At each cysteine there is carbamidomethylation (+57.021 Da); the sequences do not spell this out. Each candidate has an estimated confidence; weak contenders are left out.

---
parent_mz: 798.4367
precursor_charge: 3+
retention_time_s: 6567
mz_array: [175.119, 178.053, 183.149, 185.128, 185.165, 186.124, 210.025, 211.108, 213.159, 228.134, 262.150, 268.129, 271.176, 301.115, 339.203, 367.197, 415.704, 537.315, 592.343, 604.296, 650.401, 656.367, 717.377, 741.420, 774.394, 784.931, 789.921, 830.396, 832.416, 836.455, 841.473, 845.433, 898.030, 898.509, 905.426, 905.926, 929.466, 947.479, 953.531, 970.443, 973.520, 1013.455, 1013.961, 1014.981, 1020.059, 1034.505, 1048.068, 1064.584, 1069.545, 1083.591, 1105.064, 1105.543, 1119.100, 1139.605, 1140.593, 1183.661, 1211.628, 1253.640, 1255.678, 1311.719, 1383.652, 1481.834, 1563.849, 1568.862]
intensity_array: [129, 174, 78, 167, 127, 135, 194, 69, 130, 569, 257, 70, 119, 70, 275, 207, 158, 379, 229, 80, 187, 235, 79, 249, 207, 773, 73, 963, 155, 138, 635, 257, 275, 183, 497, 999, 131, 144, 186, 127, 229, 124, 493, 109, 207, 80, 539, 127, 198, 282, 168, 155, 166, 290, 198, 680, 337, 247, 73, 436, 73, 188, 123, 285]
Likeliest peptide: GVAAGDQLISGIGAPIKAGNSMPLR
Conf.: 99%
PTMs: none
Chemical formula: C103H177N31O32S
Calculated monoisotopic mass: 2392.2897 Da
Mass error: -0.6 ppm
Explained intensity: 47%
Observed mass: 2392.288 Da
Assigned peaks:
175.12: y1
228.13: b3
271.18: y2-NH3
301.12: GDQ internal
339.20: IGAP internal
592.34: y11²⁺
656.37: y13²⁺
717.38: y6
741.42: y15²⁺
774.39: y7
784.93: y16²⁺
841.47: y17²⁺
845.43: y8
898.03: y18²⁺
953.53: y19-NH3²⁺
973.52: y9
1048.07: y21²⁺
1064.58: b12-H2O
1083.59: y22²⁺
1119.10: y23²⁺
1139.61: b13
1183.66: y11
1311.72: y13
1481.83: y15
1568.86: y16

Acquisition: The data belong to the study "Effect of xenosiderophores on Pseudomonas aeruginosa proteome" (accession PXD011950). The biological source of the sample is Pseudomonas aeruginosa PAO1. Experimental condition: strain: PAO1; material: cell lysate; medium: iron-starvation medium. Digestion enzyme: trypsin. The instrument used was Q Exactive.